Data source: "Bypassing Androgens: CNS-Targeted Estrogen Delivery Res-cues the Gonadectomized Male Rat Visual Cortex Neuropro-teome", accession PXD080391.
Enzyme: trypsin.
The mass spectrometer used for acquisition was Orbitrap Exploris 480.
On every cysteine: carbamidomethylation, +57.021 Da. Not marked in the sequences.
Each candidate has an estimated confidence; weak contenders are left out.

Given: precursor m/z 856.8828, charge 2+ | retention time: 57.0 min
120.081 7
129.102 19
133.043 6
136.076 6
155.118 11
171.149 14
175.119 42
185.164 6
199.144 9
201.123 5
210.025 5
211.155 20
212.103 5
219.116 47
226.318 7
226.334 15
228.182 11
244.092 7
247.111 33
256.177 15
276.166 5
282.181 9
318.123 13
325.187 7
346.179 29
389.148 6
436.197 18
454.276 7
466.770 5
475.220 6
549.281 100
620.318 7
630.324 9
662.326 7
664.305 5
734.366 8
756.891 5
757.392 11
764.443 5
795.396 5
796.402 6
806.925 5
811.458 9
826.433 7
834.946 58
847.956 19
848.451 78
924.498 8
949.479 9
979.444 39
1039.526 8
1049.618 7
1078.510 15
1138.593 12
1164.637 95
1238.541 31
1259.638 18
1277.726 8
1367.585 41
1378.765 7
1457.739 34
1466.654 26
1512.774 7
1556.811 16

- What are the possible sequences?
  M[Oxidation]VVECVMNNAICTR
Probability: 99%

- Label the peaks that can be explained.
  133.04 imm. C(cam) | 175.12 y1+ | 219.12 a2+ | 247.11 b2+ | 276.17 y2+ | 282.18 b3-CH4SO+ | 346.18 b3+ | 389.15 int(VEC) | 436.20 y3+ | 475.22 b4+ | 549.28 y4+ | 620.32 y5+ | 734.37 y6+ | 979.44 y8+ | 1078.51 y9+ | 1238.54 y10+ | 1367.59 y11+ | 1466.65 y12+

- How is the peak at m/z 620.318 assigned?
  The peak at m/z 620.318 is assigned to y5+, which represents the last 5 residues (AICTR), charge 1+.

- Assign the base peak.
  m/z 549.281 = y4+; the last 4 residues (ICTR), charge 1+.